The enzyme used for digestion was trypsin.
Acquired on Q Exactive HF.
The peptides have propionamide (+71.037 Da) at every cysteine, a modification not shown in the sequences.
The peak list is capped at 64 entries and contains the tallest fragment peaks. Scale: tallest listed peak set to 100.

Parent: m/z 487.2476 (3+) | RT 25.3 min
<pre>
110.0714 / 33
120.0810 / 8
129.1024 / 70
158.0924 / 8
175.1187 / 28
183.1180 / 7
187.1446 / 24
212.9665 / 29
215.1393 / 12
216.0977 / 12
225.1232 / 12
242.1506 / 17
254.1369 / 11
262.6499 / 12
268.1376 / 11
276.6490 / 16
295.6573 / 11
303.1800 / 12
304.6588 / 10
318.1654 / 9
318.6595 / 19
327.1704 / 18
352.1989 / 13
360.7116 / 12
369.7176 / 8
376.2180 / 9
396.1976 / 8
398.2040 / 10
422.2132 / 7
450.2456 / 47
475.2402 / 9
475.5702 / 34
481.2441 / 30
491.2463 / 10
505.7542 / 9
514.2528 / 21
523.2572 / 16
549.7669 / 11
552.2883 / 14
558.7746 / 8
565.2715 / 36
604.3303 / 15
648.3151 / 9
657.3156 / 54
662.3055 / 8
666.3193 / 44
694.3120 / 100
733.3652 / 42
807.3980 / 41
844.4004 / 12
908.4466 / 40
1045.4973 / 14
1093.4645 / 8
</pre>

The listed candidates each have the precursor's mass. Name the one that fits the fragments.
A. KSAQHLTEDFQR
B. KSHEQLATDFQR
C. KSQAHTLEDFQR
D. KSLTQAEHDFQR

Answer C: KSQAHTLEDFQR. Matched b and y ions: 12 for A, 6 for B, 14 for C and 6 for D.

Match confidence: high, 99%
Fragment annotation:
- y5, 694.3120
- y11-H2O²⁺, 657.3156
- y3, 450.2456
- y11²⁺, 666.3193
- y6, 807.3980
- y7, 908.4466
- y4, 565.2715
- immonium H, 110.0714
- prec-H2O³⁺, 481.2441
- y1, 175.1187
- internal TL-CO, 187.1446
- y8-H2O²⁺, 514.2528
- b6-NH3²⁺, 318.6595
- b6²⁺, 327.1704
- y8²⁺, 523.2572
- b5²⁺, 276.6490
- y8, 1045.4973
- b5, 552.2883
- internal HTL, 352.1989
- internal SQ, 216.0977
- y2, 303.1800
- internal TL, 215.1393
- y9-H2O²⁺, 549.7669
- b5-NH3²⁺, 268.1376
- b4-NH3, 398.2040
- b6-H2O²⁺, 318.1654
- immonium F, 120.0810
- y9²⁺, 558.7746
- y1-NH3, 158.0924